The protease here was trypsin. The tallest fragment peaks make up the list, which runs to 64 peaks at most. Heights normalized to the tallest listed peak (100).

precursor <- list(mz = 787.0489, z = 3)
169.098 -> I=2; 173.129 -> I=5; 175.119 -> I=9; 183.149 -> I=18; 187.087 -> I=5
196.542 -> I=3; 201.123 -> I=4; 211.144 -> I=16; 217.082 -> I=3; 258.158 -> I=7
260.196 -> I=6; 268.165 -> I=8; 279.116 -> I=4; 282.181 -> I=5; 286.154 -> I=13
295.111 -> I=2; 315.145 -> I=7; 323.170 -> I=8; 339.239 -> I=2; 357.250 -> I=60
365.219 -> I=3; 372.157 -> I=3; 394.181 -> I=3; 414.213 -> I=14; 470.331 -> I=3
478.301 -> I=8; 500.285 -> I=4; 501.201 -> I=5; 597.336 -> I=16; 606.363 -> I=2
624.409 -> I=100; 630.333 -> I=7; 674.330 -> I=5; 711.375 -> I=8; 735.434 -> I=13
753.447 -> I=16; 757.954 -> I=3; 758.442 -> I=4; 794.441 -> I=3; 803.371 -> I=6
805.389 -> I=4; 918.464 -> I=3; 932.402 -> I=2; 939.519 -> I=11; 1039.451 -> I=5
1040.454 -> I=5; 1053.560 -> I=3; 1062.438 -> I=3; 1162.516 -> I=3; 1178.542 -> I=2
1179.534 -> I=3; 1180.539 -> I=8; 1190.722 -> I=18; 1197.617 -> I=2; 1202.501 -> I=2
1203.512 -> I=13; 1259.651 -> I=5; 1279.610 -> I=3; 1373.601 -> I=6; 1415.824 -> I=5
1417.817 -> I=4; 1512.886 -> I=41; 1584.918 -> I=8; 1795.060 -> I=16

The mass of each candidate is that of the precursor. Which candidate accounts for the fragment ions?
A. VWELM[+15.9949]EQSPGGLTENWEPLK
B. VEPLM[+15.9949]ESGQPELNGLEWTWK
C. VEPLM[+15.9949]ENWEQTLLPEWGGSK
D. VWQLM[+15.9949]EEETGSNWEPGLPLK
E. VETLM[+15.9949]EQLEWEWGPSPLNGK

D
b and y ions that find a matching peak: 4 for A, 0 for B, 1 for C, 14 for D and 0 for E.

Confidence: 0.99
Identified fragments: 624.41: y6 | 357.25: y3 | 183.15: internal LP-CO | 753.45: y7 | 211.14: internal LP | 414.21: b3 | 286.15: b2 | 735.43: y7-H2O | 939.52: y8 | 268.17: internal PGL | 478.30: internal PGLPL | 258.16: a2 | 315.15: internal WQ | 803.37: b6 | 260.20: y2 | 674.33: b5 | 1162.52: b9 | 365.22: internal PGLP | 1053.56: y9 | 470.33: y4 | 339.24: y3-H2O | 1202.50: b10-NH3 | 932.40: b7 | 1197.62: y11